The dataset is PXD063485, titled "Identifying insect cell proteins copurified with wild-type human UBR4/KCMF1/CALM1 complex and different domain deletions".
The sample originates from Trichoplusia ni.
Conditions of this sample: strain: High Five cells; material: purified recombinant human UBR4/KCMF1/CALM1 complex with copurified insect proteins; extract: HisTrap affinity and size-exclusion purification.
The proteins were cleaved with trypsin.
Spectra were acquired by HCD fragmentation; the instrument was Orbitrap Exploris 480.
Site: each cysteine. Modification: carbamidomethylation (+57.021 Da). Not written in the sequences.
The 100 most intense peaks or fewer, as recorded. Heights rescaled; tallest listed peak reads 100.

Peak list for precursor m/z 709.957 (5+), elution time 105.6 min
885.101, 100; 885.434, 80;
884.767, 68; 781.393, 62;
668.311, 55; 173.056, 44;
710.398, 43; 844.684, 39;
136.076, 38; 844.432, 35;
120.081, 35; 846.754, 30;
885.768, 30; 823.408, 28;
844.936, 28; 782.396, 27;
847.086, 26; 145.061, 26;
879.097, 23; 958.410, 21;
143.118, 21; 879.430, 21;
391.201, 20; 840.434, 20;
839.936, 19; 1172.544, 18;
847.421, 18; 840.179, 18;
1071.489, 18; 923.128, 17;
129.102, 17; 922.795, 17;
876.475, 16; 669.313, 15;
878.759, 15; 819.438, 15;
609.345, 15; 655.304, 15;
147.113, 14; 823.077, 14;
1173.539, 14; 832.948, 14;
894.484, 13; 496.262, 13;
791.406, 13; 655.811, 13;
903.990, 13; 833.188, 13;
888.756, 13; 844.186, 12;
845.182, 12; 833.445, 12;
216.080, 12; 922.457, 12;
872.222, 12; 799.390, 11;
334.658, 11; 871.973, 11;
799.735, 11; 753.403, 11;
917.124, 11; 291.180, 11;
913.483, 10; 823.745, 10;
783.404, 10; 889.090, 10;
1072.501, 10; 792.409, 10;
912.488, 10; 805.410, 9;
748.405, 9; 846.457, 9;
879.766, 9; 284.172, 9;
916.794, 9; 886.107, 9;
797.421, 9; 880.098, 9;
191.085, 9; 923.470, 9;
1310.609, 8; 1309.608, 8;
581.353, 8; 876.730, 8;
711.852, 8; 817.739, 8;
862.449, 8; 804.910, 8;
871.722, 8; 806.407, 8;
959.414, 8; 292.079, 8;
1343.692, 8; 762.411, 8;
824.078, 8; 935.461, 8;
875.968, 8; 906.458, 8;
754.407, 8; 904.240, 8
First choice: [+43.0058]-EPRQNLLNAASRVGEASTSVLHTIGEETEEHK (highly likely, 85%)
Modifications: carbamylation on the N-terminus
Theoretical neutral mass: 3544.7506 Da
Backbone bonds with an ion: 15 of 31
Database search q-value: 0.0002
Neutral mass: 3544.749 Da
Order taken from the database: P2-N5, S11-E15, A16-V20, G25-E30
Peak assignments:
y1-H2O: 129.102
a1: 145.061
y1: 147.113
b1: 173.056
y2: 284.172
b5++: 334.658
b6++: 391.201
int. PRQN: 496.262
int. PRQNL: 609.345
y11++: 655.304
y11++ iso1: 655.811
b5: 668.311
b5 iso1: 669.313
y12++: 711.852
a6: 753.403
a6 iso1: 754.407
b6: 781.393
b6 iso1: 782.396
b6 iso2: 783.404
y22+++: 799.390
y23+++: 823.077
y23+++ iso1: 823.408
y23+++ iso2: 823.745
y23+++ iso3: 824.078
b15++: 839.936
b15++ iso1: 840.434
y24+++: 846.754
y24+++ iso1: 847.086
y24+++ iso2: 847.421
b7-H2O: 876.475
y25+++: 884.767
y25+++ iso1: 885.101
y25+++ iso2: 885.434
y25+++ iso3: 885.768
b7: 894.484
y26+++: 922.457
y26+++ iso1: 922.795
y26+++ iso2: 923.128
y26+++ iso3: 923.470
y8: 958.410
y8 iso1: 959.414
y9: 1071.489
y9 iso1: 1072.501
y10: 1172.544
y10 iso1: 1173.539
y11: 1309.608
y11 iso1: 1310.609